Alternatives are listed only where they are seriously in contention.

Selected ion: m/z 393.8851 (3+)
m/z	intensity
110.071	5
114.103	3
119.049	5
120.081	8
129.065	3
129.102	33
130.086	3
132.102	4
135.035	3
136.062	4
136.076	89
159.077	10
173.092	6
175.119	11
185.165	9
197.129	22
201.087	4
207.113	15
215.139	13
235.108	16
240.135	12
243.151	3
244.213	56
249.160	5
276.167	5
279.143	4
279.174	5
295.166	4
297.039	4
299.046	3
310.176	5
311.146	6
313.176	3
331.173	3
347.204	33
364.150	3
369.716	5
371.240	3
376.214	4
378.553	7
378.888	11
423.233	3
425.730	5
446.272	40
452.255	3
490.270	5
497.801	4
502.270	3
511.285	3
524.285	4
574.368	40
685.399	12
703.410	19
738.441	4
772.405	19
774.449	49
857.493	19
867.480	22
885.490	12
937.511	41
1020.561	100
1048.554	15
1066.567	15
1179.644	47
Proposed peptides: {"ELYAEKVATR": "99%"}
Elemental formula: C52H86N14O17
Theoretical neutral mass: 1178.6295 Da
Mass error: +3.3 ppm
Bond coverage: 8 of 9
From protein: Small ribosomal subunit protein uS3 (RPS3, P23396)
Protein positions: 85-94
Measured neutral mass: 1178.633 Da
Fragment annotation: 136.076 (immonium Y); 175.119 (y1); 215.139 (a2); 276.167 (y2); 279.174 (y5-NH3^2); 313.176 (y8^3); 347.204 (y3); 364.150 (int(YAE)); 446.272 (y4); 574.368 (y5); 685.399 (y6-H2O); 703.410 (y6); 774.449 (y7); 937.511 (y8); 1179.644 (precursor)

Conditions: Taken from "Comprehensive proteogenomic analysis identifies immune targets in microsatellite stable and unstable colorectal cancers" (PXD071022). The sample was prepared from Homo sapiens. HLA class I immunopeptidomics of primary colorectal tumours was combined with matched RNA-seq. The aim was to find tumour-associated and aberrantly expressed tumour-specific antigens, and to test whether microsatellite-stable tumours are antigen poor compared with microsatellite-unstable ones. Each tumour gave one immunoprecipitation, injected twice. Conditions of this sample: material: primary tumor tissue (colon); clinical group: colorectal adenocarcinoma; extract: HLA class I peptides (W6/32 immunoprecipitation). No digest: the peptides were measured without adding a protease. The mass spectrometer used for acquisition was Orbitrap Ascend.